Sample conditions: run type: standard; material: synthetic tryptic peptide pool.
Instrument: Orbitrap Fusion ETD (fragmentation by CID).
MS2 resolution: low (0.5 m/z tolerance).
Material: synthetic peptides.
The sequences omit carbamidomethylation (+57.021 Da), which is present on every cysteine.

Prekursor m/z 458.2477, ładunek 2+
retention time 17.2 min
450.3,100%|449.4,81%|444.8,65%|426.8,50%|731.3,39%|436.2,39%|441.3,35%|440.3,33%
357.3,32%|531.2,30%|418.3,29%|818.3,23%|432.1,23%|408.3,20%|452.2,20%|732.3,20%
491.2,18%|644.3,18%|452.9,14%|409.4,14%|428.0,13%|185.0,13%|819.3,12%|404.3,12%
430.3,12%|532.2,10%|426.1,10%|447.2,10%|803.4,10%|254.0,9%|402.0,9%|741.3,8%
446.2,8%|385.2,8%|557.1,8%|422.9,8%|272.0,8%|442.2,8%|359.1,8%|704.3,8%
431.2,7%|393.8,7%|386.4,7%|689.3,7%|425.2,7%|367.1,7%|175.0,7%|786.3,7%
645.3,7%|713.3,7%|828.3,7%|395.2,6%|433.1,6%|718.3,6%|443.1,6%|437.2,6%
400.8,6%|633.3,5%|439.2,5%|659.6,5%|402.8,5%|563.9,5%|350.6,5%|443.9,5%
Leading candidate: PSSLVQER, probability 99%
Modifications: none; Chemical formula: C38H66N12O14; Calculated mass: 914.4821 Da; Explained intensity: 32%; Cleavages seen: 6 of 7; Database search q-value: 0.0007; Observed mass: 914.481 Da; Peptide ends: one end was not made by the enzyme
Annotated peaks:
175.0  y1 +R
432.1  y3 +QE
531.2  y4 +V
644.3  y5 +L
731.3  y6 +S
818.3  y7 +S
185.0  b2 +PS
272.0  b3 +S
385.2  b4 +L
741.3  b7 +VQE
254.0  b3-H2O
367.1  b4-H2O
449.4  prec-H2O²⁺
433.1  y3 M+1
532.2  y4 M+1
645.3  y5 M+1
732.3  y6 M+1
819.3  y7 M+1